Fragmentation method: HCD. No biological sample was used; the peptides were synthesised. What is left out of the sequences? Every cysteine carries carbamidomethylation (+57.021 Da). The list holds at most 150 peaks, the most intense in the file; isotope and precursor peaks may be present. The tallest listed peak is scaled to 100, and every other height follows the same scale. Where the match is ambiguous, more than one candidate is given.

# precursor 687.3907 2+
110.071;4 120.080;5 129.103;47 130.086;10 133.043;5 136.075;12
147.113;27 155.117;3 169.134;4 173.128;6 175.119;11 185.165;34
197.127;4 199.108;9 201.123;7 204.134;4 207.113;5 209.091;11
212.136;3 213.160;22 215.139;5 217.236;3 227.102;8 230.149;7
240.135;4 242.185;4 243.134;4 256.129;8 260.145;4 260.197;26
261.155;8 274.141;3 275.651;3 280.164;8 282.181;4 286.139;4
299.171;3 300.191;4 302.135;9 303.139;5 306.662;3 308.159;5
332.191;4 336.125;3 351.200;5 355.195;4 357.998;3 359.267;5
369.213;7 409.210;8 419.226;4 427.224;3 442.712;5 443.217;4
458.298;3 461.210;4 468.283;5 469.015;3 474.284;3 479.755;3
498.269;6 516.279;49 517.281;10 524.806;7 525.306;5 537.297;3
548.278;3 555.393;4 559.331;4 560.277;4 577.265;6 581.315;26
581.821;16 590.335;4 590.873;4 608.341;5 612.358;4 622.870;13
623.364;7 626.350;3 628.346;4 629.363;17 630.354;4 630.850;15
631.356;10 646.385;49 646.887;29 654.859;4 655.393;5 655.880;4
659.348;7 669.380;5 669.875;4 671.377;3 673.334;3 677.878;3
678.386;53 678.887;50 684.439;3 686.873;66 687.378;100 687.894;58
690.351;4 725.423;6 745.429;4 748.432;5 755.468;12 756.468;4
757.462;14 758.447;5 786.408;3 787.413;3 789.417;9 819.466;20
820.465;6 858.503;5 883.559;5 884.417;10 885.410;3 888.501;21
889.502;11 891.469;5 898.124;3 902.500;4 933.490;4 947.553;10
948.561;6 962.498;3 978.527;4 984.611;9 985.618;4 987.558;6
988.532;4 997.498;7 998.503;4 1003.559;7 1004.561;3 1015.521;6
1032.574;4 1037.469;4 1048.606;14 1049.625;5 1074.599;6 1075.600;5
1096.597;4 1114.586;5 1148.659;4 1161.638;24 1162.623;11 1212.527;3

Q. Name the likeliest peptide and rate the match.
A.
  IVSSVMKIPSAGGK (probable)

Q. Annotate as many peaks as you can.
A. 678.39 is p-H2O++ | 678.89 is p-H2O++ iso1 | 516.28 is y6 | 129.10 is y1-H2O | 185.17 is a2 | 147.11 is y1 | 581.32 is y12++ | 1161.64 is y12 | 213.16 is b2 | 888.50 is y9 | 629.36 is y7 | 581.82 is y12++ iso1 | 630.85 is y13++ | 757.46 is y8 | 889.50 is y9 iso1 | 130.09 is y1-NH3 | 517.28 is y6 iso1 | 631.36 is y13++ iso1 | 261.16 is y3 | 256.13 is int. PSA | 369.21 is b4-H2O | 498.27 is y6-H2O | 1074.60 is y11 | 987.56 is y10 | 468.28 is b5-H2O | 858.50 is b8 | 1075.60 is y11 iso1 | 300.19 is b3 | 260.15 is int. MK | 242.19 is int. KI | 204.13 is y2 | 419.23 is y5 | 332.19 is y4 | 1096.60 is b11-NH3 | 745.43 is b7 | 282.18 is b3-H2O | 274.14 is int. VSS

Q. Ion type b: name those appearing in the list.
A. b2, b3, b7 and b8.